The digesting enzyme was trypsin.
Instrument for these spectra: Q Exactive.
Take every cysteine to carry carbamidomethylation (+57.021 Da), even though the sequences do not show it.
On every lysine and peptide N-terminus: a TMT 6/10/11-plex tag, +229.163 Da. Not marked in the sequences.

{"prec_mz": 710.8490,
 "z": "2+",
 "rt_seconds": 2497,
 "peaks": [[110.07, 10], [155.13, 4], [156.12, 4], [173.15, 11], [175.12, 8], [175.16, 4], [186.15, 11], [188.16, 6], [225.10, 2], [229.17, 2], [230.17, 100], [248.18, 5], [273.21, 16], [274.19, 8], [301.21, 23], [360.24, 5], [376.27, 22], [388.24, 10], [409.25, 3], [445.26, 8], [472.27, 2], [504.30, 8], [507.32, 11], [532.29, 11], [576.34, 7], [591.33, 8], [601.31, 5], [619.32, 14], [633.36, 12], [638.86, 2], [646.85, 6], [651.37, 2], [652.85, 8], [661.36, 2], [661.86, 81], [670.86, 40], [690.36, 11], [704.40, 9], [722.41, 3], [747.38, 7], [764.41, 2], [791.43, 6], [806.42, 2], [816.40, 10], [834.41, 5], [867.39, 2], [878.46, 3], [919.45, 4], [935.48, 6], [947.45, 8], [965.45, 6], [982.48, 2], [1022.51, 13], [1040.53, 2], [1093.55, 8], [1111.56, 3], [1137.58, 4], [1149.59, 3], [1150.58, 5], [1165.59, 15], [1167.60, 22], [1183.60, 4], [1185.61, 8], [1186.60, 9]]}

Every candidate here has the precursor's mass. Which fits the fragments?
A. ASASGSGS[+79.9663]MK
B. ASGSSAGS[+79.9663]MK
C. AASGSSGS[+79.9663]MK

B, that is, ASGSSAGS[+79.9663]MK.

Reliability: almost certain
Matched peaks: 230.17 is tag ion; 273.21 is a1; 301.21 is b1; 360.24 is a2; 376.27 is y1; 388.24 is b2; 445.26 is b3; 504.30 is a4; 507.32 is y2; 532.29 is b4; 576.34 is y3-H3PO4; 591.33 is a5; 601.31 is b5-H2O; 619.32 is b5; 633.36 is y4-H3PO4; 661.86 is parent-H3PO4^2; 690.36 is b6; 704.40 is y5-H3PO4; 747.38 is b7; 791.43 is y6-H3PO4; 816.40 is b8-H3PO4; 878.46 is y7-H3PO4; 935.48 is y8-H3PO4; 947.45 is b9-H3PO4; 1022.51 is y9-H3PO4